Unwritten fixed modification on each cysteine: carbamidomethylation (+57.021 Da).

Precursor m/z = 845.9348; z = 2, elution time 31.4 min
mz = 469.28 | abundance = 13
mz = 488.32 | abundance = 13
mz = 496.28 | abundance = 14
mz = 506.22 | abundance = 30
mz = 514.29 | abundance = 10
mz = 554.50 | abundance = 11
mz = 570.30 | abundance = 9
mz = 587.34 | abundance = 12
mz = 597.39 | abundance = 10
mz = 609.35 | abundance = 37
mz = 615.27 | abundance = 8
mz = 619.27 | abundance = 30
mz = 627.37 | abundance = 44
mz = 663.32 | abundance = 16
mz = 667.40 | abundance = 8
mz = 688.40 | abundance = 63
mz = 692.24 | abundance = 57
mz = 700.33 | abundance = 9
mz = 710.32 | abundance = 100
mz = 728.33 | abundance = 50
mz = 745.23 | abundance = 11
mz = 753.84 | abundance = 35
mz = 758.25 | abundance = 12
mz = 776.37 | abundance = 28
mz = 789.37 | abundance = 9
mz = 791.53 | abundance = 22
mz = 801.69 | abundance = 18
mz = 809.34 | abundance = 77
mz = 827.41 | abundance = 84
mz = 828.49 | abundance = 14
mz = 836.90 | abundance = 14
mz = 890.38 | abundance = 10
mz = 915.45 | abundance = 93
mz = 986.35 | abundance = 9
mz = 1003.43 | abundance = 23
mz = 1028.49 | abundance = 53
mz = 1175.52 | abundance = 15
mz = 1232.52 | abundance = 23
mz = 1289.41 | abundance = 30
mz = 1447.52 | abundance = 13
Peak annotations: 587.34 (y5+), 688.40 (y6+), 915.45 (y8+), 1028.49 (y9+), 1175.52 (y10+), 1289.41 (y12+), 753.84 (y14++), 789.37 (y15++), 663.32 (b7+), 776.37 (b8+), 890.38 (b9+), 1003.43 (b10+), 1447.52 (b14+), 570.30 (y5-NH3+), 758.25 (b8-H2O+), 986.35 (b10-NH3+), 1232.52 (y11+ or b12+), 836.90 (prec-H2O++)
Hits:
#1 IAGCGGFINITQNTPK - high, 99%
Modified residues: only the fixed ones | Theoretical neutral mass: 1689.8508 Da | Explained intensity: 41% | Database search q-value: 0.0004 | Protein match: Acetate CoA-transferase YdiF (ydiF, A0A136WE04) | Neutral mass: 1689.855 Da | Order not fixed by the main ion series: G3-C4, Q12-T14, P15-K16

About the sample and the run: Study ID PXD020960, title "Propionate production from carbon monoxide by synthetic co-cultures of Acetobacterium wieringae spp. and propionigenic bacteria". Species listed for the study: Acetobacterium wieringae and Anaerotignum neopropionicum DSM 3847. Sample conditions: strain: Acetobacterium wieringae strain JM + Anaerotignum neopropionicum DSM 3847; material: cell pellet; treatment: carbon monoxide with 20 mM acetate; medium: basal medium with 1 mM formate, 0.1 g/L yeast extract, 20 mM acetate, CO/N2/CO2 (50:30:20) headspace; time: day 15; extract: SDS lysate, in-gel trypsin digest; fraction: gel slice 2. The proteins were cleaved with trypsin. Fragmentation was carried out by CID, with LTQ Orbitrap as the instrument. Low-resolution MS/MS; allow 0.5 m/z on fragment masses.